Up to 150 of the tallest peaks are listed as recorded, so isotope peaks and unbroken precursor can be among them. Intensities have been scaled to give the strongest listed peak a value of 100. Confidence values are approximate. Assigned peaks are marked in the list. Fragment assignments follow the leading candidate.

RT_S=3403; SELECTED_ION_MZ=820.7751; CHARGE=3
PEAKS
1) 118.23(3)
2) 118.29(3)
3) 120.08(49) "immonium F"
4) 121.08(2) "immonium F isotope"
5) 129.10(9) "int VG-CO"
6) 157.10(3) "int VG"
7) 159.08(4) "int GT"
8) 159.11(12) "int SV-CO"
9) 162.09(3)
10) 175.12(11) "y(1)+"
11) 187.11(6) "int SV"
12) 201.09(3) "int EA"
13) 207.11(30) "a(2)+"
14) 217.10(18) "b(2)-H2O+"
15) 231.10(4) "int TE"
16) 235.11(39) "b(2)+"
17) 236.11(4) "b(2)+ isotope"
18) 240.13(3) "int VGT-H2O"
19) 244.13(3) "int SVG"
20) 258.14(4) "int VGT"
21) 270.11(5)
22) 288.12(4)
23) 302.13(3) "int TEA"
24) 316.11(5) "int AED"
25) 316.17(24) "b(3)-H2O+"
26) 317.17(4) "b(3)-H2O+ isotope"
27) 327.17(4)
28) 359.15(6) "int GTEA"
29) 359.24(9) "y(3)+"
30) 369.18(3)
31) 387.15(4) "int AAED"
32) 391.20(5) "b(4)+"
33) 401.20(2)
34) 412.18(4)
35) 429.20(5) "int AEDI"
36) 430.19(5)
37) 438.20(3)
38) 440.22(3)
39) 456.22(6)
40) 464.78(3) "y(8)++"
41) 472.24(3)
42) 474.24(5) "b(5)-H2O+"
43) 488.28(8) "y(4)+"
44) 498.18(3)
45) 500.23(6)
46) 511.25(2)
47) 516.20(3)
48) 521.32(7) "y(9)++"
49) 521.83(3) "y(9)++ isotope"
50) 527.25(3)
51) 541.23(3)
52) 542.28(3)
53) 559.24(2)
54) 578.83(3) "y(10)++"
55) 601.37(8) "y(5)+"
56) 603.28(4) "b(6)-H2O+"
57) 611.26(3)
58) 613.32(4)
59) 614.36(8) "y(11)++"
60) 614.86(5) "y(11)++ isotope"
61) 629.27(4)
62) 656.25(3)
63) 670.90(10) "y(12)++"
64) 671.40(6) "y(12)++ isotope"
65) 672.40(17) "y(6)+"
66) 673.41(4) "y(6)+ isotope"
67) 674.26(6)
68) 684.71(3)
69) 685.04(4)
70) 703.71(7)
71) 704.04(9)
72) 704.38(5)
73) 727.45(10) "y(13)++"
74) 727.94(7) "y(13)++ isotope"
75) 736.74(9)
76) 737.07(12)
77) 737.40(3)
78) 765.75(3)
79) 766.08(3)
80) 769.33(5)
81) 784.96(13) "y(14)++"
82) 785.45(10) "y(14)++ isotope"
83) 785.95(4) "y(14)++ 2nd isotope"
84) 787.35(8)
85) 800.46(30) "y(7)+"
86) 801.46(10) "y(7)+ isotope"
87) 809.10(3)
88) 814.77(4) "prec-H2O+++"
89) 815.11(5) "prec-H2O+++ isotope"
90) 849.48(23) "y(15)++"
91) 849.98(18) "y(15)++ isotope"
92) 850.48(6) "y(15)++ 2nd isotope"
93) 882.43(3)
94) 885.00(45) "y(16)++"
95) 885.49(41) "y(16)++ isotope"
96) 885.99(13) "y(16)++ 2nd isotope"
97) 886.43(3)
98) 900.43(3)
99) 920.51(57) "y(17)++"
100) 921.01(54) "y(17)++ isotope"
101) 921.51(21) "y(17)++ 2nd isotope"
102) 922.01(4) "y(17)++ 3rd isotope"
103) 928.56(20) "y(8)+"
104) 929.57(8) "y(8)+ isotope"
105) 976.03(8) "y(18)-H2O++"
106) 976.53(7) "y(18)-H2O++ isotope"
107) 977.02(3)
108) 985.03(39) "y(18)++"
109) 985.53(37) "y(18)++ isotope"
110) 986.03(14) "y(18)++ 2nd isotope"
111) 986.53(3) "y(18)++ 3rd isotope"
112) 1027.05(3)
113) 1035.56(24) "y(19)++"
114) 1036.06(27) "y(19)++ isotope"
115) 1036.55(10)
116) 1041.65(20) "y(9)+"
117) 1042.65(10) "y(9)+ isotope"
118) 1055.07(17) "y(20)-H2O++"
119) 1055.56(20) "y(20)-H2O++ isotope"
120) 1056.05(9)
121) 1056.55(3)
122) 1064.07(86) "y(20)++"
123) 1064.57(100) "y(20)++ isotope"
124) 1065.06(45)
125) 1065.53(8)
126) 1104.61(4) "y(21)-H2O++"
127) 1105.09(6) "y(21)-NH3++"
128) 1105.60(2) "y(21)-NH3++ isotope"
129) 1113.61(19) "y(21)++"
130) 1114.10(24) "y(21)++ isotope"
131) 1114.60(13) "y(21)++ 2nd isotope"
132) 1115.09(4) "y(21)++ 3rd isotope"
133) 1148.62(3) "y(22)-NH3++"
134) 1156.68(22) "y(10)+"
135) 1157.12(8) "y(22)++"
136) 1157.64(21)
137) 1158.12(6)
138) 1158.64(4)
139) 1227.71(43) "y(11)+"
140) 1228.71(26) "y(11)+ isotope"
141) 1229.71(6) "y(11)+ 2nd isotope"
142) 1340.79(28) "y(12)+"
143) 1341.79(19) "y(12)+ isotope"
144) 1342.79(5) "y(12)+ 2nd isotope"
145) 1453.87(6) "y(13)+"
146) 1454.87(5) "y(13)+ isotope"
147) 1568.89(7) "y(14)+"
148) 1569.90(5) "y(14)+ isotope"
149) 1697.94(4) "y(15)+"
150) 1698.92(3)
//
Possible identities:
#1 FSVGTEAAEDIIADLKQALEAIR (prob. 0.99)
Mods: none
Theoretical neutral mass: 2459.2908 Da
Explained intensity: 83%
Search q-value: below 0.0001
Protein: O-acetylhomoserine/O-acetylserine sulfhydrylase (Amuc_0790, B2UQ89)
Order not shown by the fragments: A21-I22

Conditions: Organism: Akkermansia muciniphila ATCC BAA-835. Sample conditions: strain: MucT (ATCC BAA-835); material: cells; medium: basal medium; treatment: vehicle control; time: 12 h. Protease for the digest: trypsin. Spectra from Orbitrap Exploris 480, fragmentation method HCD.